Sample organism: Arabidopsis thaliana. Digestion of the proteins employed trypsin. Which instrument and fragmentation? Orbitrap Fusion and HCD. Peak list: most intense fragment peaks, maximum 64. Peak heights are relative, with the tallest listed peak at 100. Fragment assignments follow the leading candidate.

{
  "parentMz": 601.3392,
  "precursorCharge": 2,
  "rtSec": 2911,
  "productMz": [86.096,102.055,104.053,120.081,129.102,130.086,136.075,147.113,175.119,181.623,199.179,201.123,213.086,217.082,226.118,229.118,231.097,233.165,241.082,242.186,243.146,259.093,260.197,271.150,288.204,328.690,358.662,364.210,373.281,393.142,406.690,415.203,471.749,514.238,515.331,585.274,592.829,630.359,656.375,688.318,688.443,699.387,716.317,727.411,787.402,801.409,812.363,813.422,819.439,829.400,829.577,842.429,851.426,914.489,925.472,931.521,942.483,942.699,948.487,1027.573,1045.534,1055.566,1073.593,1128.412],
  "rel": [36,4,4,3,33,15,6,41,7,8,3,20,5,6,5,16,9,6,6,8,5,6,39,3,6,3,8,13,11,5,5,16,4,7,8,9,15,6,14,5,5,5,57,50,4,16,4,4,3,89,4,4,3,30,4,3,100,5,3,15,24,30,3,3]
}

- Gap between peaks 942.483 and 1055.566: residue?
  Observed difference: 113.083. Matching residue: leucine or isoleucine (L/I). Residue mass: 113.084.

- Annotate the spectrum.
  147.11 [y1 +K], 260.20 [y2 +L], 373.28 [y3 +L], 688.44 [y6 +AML], 931.52 [y8 +NE], 271.15 [b2 +NR], 514.24 [b4 +NE], 585.27 [b5 +A], 716.32 [b6 +M], 358.66 [b6++], 829.40 [b7 +L], 415.20 [b7++], 942.48 [b8 +L], 471.75 [b8++], 1055.57 [b9 +L], 129.10 [y1-H2O], 130.09 [y1-NH3], 242.19 [y2-H2O], 406.69 [b7-NH3++], 688.32 [a6], 801.41 [a7], 914.49 [a8], 1027.57 [a9], 592.83 [precursor-NH3++], 86.10 [imm(L/I)], 102.06 [imm(E)], 104.05 [imm(M)]

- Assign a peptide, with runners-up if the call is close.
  {"NRNEAMLLLK": 0.99}

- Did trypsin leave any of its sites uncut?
  1, namely after R2.